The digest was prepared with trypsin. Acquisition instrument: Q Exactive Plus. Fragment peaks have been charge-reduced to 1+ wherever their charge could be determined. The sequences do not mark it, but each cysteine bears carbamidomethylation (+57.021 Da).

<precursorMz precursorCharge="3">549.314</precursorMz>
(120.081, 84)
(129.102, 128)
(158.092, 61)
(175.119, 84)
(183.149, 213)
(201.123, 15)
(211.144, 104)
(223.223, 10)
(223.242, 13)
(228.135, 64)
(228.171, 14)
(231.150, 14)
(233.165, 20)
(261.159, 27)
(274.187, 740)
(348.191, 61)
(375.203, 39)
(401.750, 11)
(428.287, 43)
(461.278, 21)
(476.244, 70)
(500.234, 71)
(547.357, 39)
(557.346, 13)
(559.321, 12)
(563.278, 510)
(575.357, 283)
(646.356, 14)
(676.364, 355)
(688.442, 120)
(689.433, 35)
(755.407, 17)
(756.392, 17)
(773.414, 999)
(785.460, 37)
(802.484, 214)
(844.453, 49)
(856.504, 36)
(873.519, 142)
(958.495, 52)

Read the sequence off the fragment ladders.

Precursor m/z 549.314 at 3+ works out to 1644.920 Da neutral mass.

y-ion series, C-terminus onward, starting at 19.018 (water plus a proton):
y1 175.119: +156.101 = R
y2 274.187: +99.068 = V
y4 476.244: +202.057 = a gap that may be D + S (this step gives no order)
y5 563.278: +87.034 = S
y6 676.364: +113.086 = L/I
y7 773.414: +97.050 = P
y8 844.453: +71.039 = A
y9 958.495: +114.042 = N
Subtract the last y ion from the whole peptide (MH+): 687.43 = a gap that this step does not resolve

b ladder, read from the N-terminal end, beginning with a proton (1.007):
b2 228.171: +227.164 = a gap that may be K + V (this step gives no order)
b4 428.287: +200.116 = a gap that may be L/I + S, or T + V (this step gives no order)
b5 575.357: +147.070 = F
b6 688.442: +113.085 = L/I
b7 802.484: +114.042 = N
b8 873.519: +71.035 = A

These singly charged ions give only part of the sequence: [227.164][200.116]FLNAPLS[202.057]VR. I and L are not distinguished.

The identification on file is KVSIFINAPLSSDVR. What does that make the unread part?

227.164 Da is KV, whose residues add up to 227.163.
200.116 Da is SI, whose residues add up to 200.116.
202.057 Da is SD, whose residues add up to 202.059.
Peptide mass: 1644.920 Da (calculated).

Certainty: 0.99
Marked peaks: 175.119 (y1); 274.187 (y2); 476.244 (y4); 563.278 (y5); 676.364 (y6); 773.414 (y7); 844.453 (y8); 958.495 (y9); 228.171 (b2); 428.287 (b4); 575.357 (b5); 688.442 (b6); 802.484 (b7); 401.750 (b7^2+); 873.519 (b8); 158.092 (y1-NH3); 755.407 (y7-H2O); 756.392 (y7-NH3); 211.144 (b2-NH3); 557.346 (b5-H2O); 785.460 (b7-NH3); 856.504 (b8-NH3); 547.357 (a5); 201.123 (internal-SI); 228.135 (internal-IN); 233.165 (internal-IF-CO); 261.159 (internal-IF); 348.191 (internal-SIF); 375.203 (internal-FIN); 461.278 (internal-SIFI); 500.234 (internal-PLSSD); 120.081 (Imm-F)